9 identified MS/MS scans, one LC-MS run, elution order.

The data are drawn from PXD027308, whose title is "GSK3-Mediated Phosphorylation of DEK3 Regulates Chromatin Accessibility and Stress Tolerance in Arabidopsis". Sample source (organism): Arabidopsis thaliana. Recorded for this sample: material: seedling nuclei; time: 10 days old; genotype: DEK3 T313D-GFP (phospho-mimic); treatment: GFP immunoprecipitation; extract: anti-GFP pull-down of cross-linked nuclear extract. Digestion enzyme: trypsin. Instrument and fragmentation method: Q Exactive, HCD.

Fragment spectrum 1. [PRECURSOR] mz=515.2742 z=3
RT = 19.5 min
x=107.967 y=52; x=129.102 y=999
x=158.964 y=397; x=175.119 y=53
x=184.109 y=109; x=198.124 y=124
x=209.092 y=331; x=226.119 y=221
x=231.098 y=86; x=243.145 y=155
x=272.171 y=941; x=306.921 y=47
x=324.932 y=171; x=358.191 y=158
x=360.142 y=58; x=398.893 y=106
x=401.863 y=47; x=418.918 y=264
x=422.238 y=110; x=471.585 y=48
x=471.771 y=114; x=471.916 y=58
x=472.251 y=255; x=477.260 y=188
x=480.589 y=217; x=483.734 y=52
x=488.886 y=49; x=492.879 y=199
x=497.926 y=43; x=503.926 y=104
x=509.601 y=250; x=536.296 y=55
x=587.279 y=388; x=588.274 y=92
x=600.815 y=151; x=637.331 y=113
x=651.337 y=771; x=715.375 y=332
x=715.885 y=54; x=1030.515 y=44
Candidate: NKTEEVKKDAEPR (confident)
Neutral mass: 1542.801 Da
Labelled peaks:
* 175.119 = y1
* 226.119 = b2-NH3
* 231.098 = internal-TE
* 243.145 = b2
* 272.171 = y2
* 358.191 = y6++
* 360.142 = internal-TEE
* 422.238 = y7++
* 471.771 = y8++
* 472.251 = y4
* 477.260 = y12+++
* 509.601 = prec-NH3+++
* 536.296 = y9++
* 587.279 = y5
* 600.815 = y10++
* 651.337 = y11++
* 715.375 = y6

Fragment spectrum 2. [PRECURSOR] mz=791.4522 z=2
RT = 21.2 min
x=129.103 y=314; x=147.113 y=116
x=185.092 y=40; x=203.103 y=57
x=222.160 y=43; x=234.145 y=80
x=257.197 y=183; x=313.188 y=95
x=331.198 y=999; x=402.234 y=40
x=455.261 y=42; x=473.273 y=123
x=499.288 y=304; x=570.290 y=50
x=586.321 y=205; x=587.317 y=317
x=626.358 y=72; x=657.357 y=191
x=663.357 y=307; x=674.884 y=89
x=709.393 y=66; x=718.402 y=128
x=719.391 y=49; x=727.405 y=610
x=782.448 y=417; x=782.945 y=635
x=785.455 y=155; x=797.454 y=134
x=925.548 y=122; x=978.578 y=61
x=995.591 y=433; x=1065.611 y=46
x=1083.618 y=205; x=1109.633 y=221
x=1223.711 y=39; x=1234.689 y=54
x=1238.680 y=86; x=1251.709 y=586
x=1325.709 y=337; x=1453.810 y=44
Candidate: KKSENPIKASPAPSK (confident)
Neutral mass: 1580.890 Da
Labelled peaks:
* 129.103 = y1-H2O
* 147.113 = y1
* 185.092 = internal-SP
* 234.145 = y2
* 257.197 = b2
* 313.188 = y3-H2O
* 331.198 = y3
* 402.234 = y4
* 455.261 = b4-H2O
* 473.273 = b4
* 499.288 = y5
* 570.290 = b5-NH3
* 586.321 = y6
* 587.317 = b5
* 626.358 = b12++
* 657.357 = y7
* 663.357 = y13++
* 674.884 = b13++
* 709.393 = b14-H2O++
* 718.402 = b14++
* 727.405 = y14++
* 782.448 = prec-H2O++
* 782.945 = prec-NH3++
* 785.455 = y8
* 797.454 = b7
* 925.548 = b8
* 978.578 = b9-H2O
* 995.591 = y10
* 1065.611 = b10-H2O
* 1083.618 = b10
* 1109.633 = y11
* 1223.711 = a12
* 1234.689 = b12-NH3
* 1238.680 = y12
* 1251.709 = b12
* 1325.709 = y13
* 1453.810 = y14

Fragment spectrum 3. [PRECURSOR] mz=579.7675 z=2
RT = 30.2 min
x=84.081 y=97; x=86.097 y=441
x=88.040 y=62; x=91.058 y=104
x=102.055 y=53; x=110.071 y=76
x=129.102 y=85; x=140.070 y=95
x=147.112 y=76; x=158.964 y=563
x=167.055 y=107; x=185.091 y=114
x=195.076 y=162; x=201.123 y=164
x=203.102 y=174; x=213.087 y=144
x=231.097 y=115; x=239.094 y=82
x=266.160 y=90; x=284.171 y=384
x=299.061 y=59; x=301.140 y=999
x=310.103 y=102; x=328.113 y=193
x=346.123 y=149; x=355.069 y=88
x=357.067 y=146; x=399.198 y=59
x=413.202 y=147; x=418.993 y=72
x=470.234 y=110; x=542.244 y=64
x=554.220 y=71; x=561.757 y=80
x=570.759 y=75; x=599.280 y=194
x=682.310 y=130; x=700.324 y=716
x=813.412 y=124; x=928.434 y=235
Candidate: ETDITEADHK (confident)
Neutral mass: 1157.520 Da
Labelled peaks:
* 84.081 = K-NH3 immonium
* 86.097 = L/I immonium
* 88.040 = D immonium
* 102.055 = a1
* 110.071 = H immonium
* 129.102 = y1-H2O
* 147.112 = y1
* 203.102 = a2
* 213.087 = b2-H2O
* 231.097 = b2
* 266.160 = y2-H2O
* 284.171 = y2
* 328.113 = b3-H2O
* 346.123 = b3
* 399.198 = y3
* 470.234 = y4
* 542.244 = b5-H2O
* 570.759 = prec-H2O++
* 599.280 = y5
* 682.310 = y6-H2O
* 700.324 = y6
* 813.412 = y7
* 928.434 = y8

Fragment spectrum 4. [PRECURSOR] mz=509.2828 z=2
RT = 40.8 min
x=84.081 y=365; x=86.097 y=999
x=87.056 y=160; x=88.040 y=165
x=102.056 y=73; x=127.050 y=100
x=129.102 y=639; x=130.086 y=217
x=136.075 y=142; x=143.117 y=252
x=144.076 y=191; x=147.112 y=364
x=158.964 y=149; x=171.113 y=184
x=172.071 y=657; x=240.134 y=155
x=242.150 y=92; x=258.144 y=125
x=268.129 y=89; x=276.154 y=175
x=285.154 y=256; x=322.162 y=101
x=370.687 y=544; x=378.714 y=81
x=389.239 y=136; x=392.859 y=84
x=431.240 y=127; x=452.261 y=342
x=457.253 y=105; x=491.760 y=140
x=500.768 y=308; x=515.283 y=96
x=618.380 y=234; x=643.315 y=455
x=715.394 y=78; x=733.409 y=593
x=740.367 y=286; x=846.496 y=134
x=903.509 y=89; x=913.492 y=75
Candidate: NGLDTKIEK (confident)
Neutral mass: 1016.551 Da
Labelled peaks:
* 84.081 = K-NH3 immonium
* 86.097 = L/I immonium
* 87.056 = a1
* 88.040 = D immonium
* 102.056 = E immonium
* 129.102 = y1-H2O
* 130.086 = y1-NH3
* 143.117 = internal-GL-CO
* 144.076 = a2
* 147.112 = y1
* 171.113 = internal-GL
* 172.071 = b2
* 258.144 = y2-H2O
* 268.129 = b3-NH3
* 276.154 = y2
* 285.154 = b3
* 389.239 = y3
* 452.261 = y8++
* 500.768 = prec-NH3++
* 618.380 = y5
* 715.394 = y6-H2O
* 733.409 = y6
* 846.496 = y7
* 903.509 = y8

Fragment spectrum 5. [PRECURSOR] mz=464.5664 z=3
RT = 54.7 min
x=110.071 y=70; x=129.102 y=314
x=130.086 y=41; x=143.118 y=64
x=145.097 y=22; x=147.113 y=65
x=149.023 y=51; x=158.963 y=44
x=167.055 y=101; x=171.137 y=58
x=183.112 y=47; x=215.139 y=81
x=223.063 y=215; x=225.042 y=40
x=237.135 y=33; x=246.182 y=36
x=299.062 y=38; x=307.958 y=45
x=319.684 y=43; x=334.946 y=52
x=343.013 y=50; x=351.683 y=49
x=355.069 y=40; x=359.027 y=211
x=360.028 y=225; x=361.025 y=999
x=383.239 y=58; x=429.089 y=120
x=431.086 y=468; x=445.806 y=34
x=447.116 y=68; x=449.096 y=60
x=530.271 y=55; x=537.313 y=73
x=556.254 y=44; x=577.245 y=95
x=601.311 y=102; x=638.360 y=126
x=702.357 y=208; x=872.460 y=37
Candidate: C[+45.9877]KELGITAM[+15.9949]HVK (probable)
Neutral mass: 1390.677 Da
Labelled peaks:
* 110.071 = H immonium
* 129.102 = y1-H2O
* 130.086 = y1-NH3
* 147.113 = y1
* 246.182 = y2
* 319.684 = y6-CH4SO++
* 351.683 = y6++
* 383.239 = y3
* 530.271 = y4
* 537.313 = y5-CH4SO
* 577.245 = b5
* 601.311 = y5
* 638.360 = y6-CH4SO
* 702.357 = y6
* 872.460 = y8

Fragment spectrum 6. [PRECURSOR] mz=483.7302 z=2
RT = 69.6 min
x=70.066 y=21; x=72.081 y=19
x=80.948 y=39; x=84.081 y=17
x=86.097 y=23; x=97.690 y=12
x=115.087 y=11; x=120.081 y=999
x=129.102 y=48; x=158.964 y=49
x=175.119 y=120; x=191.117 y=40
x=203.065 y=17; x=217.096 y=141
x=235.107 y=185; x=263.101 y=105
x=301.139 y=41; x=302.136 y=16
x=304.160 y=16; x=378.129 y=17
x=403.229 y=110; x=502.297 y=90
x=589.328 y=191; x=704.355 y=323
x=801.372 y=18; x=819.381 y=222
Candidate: FDDSVVER (confident)
Neutral mass: 965.446 Da
Labelled peaks:
* 72.081 = V immonium
* 120.081 = F immonium
* 175.119 = y1
* 203.065 = internal-DS
* 235.107 = a2
* 263.101 = b2
* 302.136 = internal-DSV
* 304.160 = y2
* 378.129 = b3
* 403.229 = y3
* 502.297 = y4
* 589.328 = y5
* 704.355 = y6
* 801.372 = y7-H2O
* 819.381 = y7

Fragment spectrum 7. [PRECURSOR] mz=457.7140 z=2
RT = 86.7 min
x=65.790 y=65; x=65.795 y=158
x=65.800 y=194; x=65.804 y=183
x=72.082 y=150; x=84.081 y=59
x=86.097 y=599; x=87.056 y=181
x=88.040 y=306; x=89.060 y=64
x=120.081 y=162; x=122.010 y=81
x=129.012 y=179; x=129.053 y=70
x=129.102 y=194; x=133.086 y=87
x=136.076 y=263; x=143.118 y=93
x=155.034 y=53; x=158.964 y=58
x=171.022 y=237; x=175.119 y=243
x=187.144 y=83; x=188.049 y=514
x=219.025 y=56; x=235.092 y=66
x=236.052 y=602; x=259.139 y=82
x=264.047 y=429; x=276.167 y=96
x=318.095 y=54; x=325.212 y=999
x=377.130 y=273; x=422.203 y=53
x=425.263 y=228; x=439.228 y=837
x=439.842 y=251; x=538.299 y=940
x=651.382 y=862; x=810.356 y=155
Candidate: NC[+45.9877]LVYTR (probable)
Neutral mass: 913.413 Da
Labelled peaks:
* 72.082 = V immonium
* 86.097 = L/I immonium
* 87.056 = a1
* 136.076 = Y immonium
* 175.119 = y1
* 236.052 = a2
* 259.139 = y2-NH3
* 264.047 = b2
* 276.167 = y2
* 377.130 = b3
* 422.203 = y3-NH3
* 439.228 = y3
* 538.299 = y4
* 651.382 = y5

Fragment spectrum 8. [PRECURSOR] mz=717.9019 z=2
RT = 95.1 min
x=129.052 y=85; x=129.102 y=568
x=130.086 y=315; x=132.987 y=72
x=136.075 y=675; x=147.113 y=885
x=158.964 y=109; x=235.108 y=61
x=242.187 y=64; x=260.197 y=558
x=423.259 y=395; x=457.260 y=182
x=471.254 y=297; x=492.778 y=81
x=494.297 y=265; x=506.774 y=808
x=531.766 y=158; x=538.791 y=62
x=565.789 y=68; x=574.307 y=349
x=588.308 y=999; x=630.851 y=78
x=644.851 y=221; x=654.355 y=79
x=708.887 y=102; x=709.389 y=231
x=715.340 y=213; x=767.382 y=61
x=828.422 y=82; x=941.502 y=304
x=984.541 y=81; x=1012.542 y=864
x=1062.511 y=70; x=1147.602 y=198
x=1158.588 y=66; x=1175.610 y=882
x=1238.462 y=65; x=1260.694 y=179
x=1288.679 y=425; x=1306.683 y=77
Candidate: KGEREDLIAYLK (confident)
Neutral mass: 1433.789 Da
Labelled peaks:
* 129.102 = y1-H2O
* 130.086 = y1-NH3
* 136.075 = Y immonium
* 147.113 = y1
* 235.108 = internal-AY
* 242.187 = y2-H2O
* 260.197 = y2
* 423.259 = y3
* 471.254 = b8++
* 494.297 = y4
* 506.774 = b9++
* 588.308 = b10++
* 644.851 = b11++
* 708.887 = prec-H2O++
* 709.389 = prec-NH3++
* 715.340 = b6
* 828.422 = b7
* 941.502 = b8
* 984.541 = a9
* 1012.542 = b9
* 1158.588 = b10-NH3
* 1175.610 = b10
* 1260.694 = a11
* 1288.679 = b11
* 1306.683 = y11

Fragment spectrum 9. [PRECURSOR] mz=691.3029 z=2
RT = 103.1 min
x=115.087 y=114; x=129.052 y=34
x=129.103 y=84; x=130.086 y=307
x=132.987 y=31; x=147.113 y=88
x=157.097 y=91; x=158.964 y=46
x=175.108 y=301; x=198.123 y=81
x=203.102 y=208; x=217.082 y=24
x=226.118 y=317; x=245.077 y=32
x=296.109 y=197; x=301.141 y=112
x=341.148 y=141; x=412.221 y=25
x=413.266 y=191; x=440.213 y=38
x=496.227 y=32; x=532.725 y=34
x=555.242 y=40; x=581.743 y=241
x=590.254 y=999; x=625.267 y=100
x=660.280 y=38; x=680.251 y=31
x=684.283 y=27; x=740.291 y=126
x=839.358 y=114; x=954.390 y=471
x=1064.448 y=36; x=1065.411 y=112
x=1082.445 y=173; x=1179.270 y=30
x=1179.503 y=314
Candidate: TTPQDVDESIC[+45.9877]K (probable)
Neutral mass: 1380.591 Da
Labelled peaks:
* 129.103 = y1-H2O
* 130.086 = y1-NH3
* 147.113 = y1
* 175.108 = a2
* 198.123 = internal-PQ-CO
* 203.102 = b2
* 217.082 = internal-ES
* 226.118 = internal-PQ
* 245.077 = internal-DE
* 296.109 = y2
* 341.148 = internal-PQD
* 440.213 = internal-PQDV
* 496.227 = y4
* 532.725 = y9-H2O++
* 555.242 = internal-PQDVD
* 581.743 = y10-NH3++
* 590.254 = y10++
* 625.267 = y5
* 684.283 = internal-PQDVDE
* 740.291 = y6
* 839.358 = y7
* 954.390 = y8
* 1082.445 = y9
* 1179.503 = y10